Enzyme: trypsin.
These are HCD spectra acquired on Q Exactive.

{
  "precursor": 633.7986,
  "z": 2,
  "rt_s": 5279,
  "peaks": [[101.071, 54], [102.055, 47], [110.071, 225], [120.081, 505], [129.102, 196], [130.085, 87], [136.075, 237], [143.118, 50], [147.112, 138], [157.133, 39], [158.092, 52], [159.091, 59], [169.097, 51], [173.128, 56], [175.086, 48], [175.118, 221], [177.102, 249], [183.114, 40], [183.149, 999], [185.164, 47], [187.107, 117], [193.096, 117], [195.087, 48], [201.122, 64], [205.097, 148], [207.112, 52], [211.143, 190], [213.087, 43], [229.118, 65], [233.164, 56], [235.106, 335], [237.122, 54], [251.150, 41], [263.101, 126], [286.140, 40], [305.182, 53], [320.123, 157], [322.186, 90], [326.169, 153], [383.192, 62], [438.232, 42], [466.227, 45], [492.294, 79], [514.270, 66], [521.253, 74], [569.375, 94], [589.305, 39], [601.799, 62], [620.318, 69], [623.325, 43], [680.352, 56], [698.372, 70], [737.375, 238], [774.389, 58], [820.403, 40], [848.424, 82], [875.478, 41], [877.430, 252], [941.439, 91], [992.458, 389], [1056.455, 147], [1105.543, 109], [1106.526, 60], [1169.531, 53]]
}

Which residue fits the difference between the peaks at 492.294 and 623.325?
The gap comes to 131.031. The residue that fits is methionine (M), residue mass 131.040.

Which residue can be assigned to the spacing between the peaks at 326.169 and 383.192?
A residue mass of 57.021, that of glycine (G), matches the observed gap of 57.023.

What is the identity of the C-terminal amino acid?
R, that is, arginine.

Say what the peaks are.
y1 +R = 175.118 | y2 +F = 322.186 | y4 +GI = 492.294 | y5 +M = 623.325 | y6 +G = 680.352 | y7 +G = 737.375 | y10 +DGM(+15.99) = 1056.455 | y11 +L = 1169.531 | b2 +PL = 211.143 | b3 +D = 326.169 | b4 +G = 383.192 | y1-NH3 = 158.092 | y9-CH4SO = 877.430 | y10-CH4SO = 992.458 | y11-CH4SO = 1105.543 | b5-CH4SO = 466.227 | a2 = 183.149 | p-CH4SO++ = 601.799 | internal LDG = 286.140 | immonium F = 120.081

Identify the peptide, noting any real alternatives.
PLDGM(+15.99)GGMGIFR (0.99)

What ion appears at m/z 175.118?
m/z 175.118 is assigned as y1, that is, the last residue (R), charge 1+.

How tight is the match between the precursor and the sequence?
That is an error of -5.5 ppm, since the calculated m/z is 633.8021.

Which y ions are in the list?
y1, y2, y4, y5, y6, y7, y10 and y11.